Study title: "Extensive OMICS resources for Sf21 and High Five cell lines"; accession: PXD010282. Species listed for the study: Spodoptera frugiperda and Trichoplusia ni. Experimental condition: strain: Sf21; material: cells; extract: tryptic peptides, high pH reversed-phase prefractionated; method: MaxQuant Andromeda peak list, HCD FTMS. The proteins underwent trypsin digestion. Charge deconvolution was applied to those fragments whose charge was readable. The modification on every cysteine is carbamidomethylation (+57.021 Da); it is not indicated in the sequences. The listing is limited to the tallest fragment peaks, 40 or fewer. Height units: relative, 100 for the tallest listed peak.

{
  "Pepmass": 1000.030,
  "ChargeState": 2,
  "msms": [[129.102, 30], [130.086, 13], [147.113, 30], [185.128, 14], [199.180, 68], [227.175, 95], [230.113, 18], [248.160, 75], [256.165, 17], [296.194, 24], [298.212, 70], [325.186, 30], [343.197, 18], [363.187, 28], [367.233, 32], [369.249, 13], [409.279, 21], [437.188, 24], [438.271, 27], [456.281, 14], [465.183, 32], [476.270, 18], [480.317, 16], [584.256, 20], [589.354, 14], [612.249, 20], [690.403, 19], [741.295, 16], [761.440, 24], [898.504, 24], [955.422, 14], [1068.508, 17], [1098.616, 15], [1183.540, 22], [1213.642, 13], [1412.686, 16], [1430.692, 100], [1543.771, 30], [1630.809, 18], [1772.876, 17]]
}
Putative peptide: LLAASIGCDVTHATLLDTK
Posterior probability: 99%
Chemical formula: C86H147N23O29S
Monoisotopic mass: 1998.0456 Da
Share of listed intensity explained: 75%
Bond coverage: 15 of 18
Order taken from the database: G7-C8, V10-T11
Peak assignments:
y1	147.113
y2	248.160
y3	363.187
y4	476.270
y5	589.354
y6	690.403
y7	761.440
y8	898.504
y10	1098.616
y11	1213.642
y13	1430.692
y14	1543.771
y15	1630.809
y17	1772.876
b2	227.175
b3	298.212
b4	369.249
b5	456.281
y1-H2O	129.102
y1-NH3	130.086
y13-H2O	1412.686
b5-H2O	438.271
a2	199.180
LA internal	185.128
AAS internal	230.113
LAA internal	256.165
LAAS internal	343.197